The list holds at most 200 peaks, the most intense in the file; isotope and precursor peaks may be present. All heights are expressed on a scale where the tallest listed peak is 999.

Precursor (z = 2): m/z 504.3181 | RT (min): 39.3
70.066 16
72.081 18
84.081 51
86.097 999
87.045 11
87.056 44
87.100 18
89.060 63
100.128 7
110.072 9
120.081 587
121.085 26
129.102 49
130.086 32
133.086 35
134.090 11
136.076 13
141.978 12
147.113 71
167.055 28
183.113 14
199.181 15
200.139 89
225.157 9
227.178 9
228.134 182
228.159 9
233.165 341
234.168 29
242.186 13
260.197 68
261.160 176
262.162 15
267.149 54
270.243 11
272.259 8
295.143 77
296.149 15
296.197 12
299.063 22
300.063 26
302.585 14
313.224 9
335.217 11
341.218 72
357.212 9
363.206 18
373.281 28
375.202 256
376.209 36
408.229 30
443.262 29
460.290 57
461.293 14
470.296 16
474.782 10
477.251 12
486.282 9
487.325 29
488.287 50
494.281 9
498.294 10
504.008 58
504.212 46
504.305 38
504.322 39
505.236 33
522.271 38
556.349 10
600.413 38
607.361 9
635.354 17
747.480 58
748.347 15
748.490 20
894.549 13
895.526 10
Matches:
#1 IFFLNIIK [probable]
#2 LFFLNILK [outside chance]
Leucine and isoleucine cannot be told apart here.
Modified residues: none
Monoisotopic mass: 1006.6215 Da
Mass error: +0.1 ppm
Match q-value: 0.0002
Measured neutral mass: 1006.622 Da
Peak labels, assuming the first: immonium L/I 86.097 | immonium F 120.081 | a2 233.165 | internal-FLN 375.202 | internal-LN 228.134 | b2 261.160 | internal-LN-CO 200.139 | internal-FF 295.143 | internal-LNI 341.218 | y1 147.113 | y2 260.197 | y6 747.480 | internal-FF-CO 267.149 | immonium K-NH3 84.081 | internal-FLNI 488.287 | y1-H2O 129.102 | immonium N 87.056 | p^2+ 504.322 | internal-FFLN 522.271 | y5 600.413 | internal-FLN M+1 376.209 | y1-NH3 130.086 | b3 408.229 | a2 M+1 234.168 | y4 487.325 | y3 373.281 | immonium F M+1 121.085 | immonium L/I M+1 87.100 | b5 635.354 | y4-NH3 470.296 | internal-FF M+1 296.149 | internal-II-CO 199.181 | b2 M+1 262.162 | y2-H2O 242.186 | y7 894.549 | a5 607.361 | internal-II 227.178

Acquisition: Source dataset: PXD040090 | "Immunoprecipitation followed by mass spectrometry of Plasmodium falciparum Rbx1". Taxonomy: Plasmodium falciparum 3D7. The sample: genotype: episomal PfRbx1-myc expression; treatment: Myc-Trap immunoprecipitation; extract: anti-Myc immunoprecipitate eluate. Proteins were cut into peptides with trypsin. Instrument = Q Exactive HF; fragmentation = HCD.